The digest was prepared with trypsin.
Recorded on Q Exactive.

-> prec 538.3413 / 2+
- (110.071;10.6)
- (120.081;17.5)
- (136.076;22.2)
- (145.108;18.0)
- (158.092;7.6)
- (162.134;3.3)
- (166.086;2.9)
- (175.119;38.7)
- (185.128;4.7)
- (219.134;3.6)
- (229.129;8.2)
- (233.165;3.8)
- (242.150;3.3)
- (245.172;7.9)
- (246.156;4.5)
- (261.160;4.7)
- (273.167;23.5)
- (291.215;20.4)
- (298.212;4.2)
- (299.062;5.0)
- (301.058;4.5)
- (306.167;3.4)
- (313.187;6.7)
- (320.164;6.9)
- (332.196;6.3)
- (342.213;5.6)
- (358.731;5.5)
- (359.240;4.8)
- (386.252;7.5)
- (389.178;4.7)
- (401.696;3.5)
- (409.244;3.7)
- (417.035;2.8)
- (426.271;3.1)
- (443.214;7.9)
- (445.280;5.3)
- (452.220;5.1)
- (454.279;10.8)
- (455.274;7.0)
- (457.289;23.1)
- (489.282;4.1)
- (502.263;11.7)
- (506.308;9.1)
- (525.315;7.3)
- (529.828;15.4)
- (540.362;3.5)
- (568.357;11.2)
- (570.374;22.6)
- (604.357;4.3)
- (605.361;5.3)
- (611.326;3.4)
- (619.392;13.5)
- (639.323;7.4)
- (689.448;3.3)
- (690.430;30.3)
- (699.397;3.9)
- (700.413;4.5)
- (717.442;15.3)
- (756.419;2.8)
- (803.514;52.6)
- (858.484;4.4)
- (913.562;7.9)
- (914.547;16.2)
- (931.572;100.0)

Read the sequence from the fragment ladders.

At charge 2+, a precursor m/z of 538.3413 gives a neutral mass of 1074.668 Da.

y ladder from the C-terminus, baseline water + proton = 19.018:
y1 175.119: +156.101 = R
y2 246.156: +71.037 = A
y3 359.240: +113.084 = L/I
y4 506.308: +147.068 = F
y5 619.392: +113.084 = L/I
y6 690.430: +71.038 = A
y7 803.514: +113.084 = L/I
What remains between the final y ion and the whole peptide (MH+)? 272.16 = Q with the terminal +144.10

The b series goes from the N-terminus, and its starting value is a proton (1.007):
b1 273.167: +272.160 = Q with the terminal +144.10
b2 386.252: +113.085 = L/I
b3 457.289: +71.037 = A
b4 570.374: +113.085 = L/I
b5 717.442: +147.068 = F
Mass difference, last b ion to MH+ minus H2O: 340.22 = an open gap

The peptide [+144.1021]-QLALFLAR is the match, with a theoretical mass of 1074.667 Da. The masses do not tell L from I, so that choice is not read from the ladders.

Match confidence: confident, 99%
Labelled peaks:
m/z 120.081: immonium F
m/z 145.108: tag ion
m/z 158.092: y1-NH3
m/z 175.119: y1
m/z 185.128: internal LA
m/z 229.129: y2-NH3
m/z 233.165: internal LF-CO
m/z 245.172: a1
m/z 246.156: y2
m/z 261.160: internal LF
m/z 273.167: b1
m/z 298.212: internal LAL
m/z 332.196: internal ALF
m/z 342.213: y3-NH3
m/z 359.240: y3
m/z 386.252: b2
m/z 445.280: internal LALF
m/z 457.289: b3
m/z 489.282: y4-NH3
m/z 506.308: y4
m/z 529.828: prec-NH3++
m/z 570.374: b4
m/z 619.392: y5
m/z 689.448: a5
m/z 690.430: y6
m/z 700.413: b5-NH3
m/z 717.442: b5
m/z 803.514: y7